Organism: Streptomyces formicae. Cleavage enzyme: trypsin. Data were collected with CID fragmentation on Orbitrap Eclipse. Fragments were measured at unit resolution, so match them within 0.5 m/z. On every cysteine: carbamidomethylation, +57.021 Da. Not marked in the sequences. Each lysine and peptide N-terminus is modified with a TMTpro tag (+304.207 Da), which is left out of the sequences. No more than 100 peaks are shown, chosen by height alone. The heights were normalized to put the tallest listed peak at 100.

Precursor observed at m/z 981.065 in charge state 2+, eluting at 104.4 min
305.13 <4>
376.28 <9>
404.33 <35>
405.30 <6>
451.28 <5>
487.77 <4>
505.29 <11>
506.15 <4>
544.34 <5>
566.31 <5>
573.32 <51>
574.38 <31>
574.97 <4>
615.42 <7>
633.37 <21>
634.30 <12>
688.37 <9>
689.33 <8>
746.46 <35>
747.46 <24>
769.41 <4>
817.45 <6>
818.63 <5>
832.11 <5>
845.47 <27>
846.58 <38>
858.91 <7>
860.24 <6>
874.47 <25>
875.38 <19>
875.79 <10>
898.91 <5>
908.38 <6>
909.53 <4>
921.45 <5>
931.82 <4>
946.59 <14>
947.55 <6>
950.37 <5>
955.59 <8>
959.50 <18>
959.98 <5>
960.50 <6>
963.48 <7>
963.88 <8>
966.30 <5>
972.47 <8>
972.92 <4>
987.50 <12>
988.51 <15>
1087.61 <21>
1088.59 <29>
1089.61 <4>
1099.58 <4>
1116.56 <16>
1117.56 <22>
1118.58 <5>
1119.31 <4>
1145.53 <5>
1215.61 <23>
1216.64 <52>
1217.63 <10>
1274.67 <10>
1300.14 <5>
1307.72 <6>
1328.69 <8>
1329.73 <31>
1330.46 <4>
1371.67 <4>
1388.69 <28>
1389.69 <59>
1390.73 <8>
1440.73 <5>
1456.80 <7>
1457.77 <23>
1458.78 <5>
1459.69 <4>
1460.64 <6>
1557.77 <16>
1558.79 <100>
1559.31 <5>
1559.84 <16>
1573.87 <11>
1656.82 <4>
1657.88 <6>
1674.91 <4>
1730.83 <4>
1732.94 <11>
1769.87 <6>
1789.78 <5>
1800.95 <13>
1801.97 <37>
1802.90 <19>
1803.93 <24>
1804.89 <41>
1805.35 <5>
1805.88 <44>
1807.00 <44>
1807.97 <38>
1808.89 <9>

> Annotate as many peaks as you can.
* 573.32 = y5
* 746.46 = b4
* 404.33 = b1
* 1388.69 = b10
* 845.47 = b5
* 874.47 = y8
* 1215.61 = y11
* 1087.61 = b7
* 633.37 = b3
* 1116.56 = y10
* 1557.77 = y14
* 946.59 = a6
* 987.50 = y9
* 505.29 = b2
* 376.28 = a1
* 688.37 = y6
* 1328.69 = y12
* 615.42 = b3-18
* 1456.80 = y13
* 1769.87 = b14-17
* 405.30 = b1 M+1
* 1656.82 = b13-17
* 506.15 = b2 M+1
* 1099.58 = y10-17
* 1371.67 = b10-17

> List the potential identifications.
* VTQIVELGEDALTLR	0.99